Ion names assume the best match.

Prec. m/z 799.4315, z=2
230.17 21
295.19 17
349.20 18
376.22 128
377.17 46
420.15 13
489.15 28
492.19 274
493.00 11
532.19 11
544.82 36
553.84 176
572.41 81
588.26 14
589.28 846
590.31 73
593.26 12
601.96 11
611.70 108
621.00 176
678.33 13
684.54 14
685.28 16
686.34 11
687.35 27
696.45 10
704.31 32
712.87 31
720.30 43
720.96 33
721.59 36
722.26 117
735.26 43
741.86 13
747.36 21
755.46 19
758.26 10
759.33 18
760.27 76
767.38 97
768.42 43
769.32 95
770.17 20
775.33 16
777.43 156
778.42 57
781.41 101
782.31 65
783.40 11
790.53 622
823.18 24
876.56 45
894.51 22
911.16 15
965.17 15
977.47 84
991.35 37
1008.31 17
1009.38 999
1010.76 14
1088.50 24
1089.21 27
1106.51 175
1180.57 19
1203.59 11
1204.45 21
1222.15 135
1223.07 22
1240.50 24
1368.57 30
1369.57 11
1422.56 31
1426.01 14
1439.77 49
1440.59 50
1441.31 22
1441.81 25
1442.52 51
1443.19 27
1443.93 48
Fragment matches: [(1009.38, "b(7)"), (589.28, "y(3)"), (790.53, "precursor-H2O++"), (492.19, "b(2)"), (553.84, "y(8)++"), (1106.51, "y(8)"), (376.22, "y(1)"), (722.26, "b(4)"), (611.70, "b(9)++ or y(9)++"), (977.47, "y(7)"), (572.41, "y(3)-NH3"), (590.31, "y(3) iso1"), (377.17, "b(1)"), (876.56, "y(6)"), (991.35, "b(7)-H2O"), (544.82, "y(8)-H2O++"), (489.15, "y(7)++"), (687.35, "y(4)-NH3"), (1088.50, "y(8)-H2O"), (823.18, "b(5)"), (493.00, "b(2) iso1")]
Assignment: [TMT6plex]-FDETTADGRK[TMT6plex]
Posterior probability: 0.99
PTMs: a TMT 6/10/11-plex tag on the N-terminus and a TMT 6/10/11-plex tag on K10
Calculated mass: 1596.8513 Da
Bonds covered: 7 of 9
Source protein: Fatty acid-binding protein 5 (Fabp5, Q05816)
Location: 73-82
Measured neutral mass: 1596.848 Da

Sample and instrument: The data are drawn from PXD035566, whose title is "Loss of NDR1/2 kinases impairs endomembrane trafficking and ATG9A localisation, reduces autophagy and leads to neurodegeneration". Derived from Mus musculus. Experimental condition: strain: C57BL/6J background; material: hippocampus; time: postnatal day 20; extract: total proteome (phospho-enrichment flow-through), high-pH reversed-phase fraction; tmt mix: 5 control and 5 Ndr1/2 double knockout hippocampi; fraction: high-pH fraction 4. Digested with trypsin. Mass spectrometer Orbitrap Eclipse, fragmentation CID. Fragment masses are of low resolution, good to about 0.5 m/z.